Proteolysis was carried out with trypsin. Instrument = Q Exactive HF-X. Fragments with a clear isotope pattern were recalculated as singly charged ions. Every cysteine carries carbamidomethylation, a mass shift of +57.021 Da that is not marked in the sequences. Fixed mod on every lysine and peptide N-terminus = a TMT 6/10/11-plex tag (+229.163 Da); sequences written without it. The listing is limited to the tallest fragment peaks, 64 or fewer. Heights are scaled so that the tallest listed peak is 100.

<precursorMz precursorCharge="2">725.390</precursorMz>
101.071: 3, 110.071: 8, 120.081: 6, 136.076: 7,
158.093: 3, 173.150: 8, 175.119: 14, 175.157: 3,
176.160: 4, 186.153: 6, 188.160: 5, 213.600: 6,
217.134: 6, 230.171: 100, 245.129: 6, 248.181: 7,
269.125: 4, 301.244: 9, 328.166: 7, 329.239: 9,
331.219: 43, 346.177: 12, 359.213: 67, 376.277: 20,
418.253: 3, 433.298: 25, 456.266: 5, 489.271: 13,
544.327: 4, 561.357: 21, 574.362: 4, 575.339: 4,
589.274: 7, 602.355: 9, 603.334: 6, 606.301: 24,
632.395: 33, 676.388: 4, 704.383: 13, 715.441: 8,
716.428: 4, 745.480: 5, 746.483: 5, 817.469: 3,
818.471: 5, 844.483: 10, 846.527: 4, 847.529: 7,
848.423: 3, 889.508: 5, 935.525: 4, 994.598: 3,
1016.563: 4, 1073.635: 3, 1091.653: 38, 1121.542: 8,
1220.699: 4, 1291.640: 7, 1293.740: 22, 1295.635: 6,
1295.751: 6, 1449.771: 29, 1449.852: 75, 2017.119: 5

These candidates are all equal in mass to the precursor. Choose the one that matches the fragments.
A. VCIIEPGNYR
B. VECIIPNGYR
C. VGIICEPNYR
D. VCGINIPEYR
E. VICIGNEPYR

A, sequence VCIIEPGNYR. A count of matched b and y ions gives 9 for A, 5 for B, 3 for C, 4 for D and 6 for E.

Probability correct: 0.99
Peak assignments:
136.076 imm(Y)
158.093 y1-NH3
175.119 y1
230.171 tag ion
301.244 a1
329.239 b1
489.271 b2
574.362 a3
589.274 y5-NH3
602.355 b3
606.301 y5
715.441 b4
844.483 b5
848.423 y7
1121.542 y9
1449.771 parent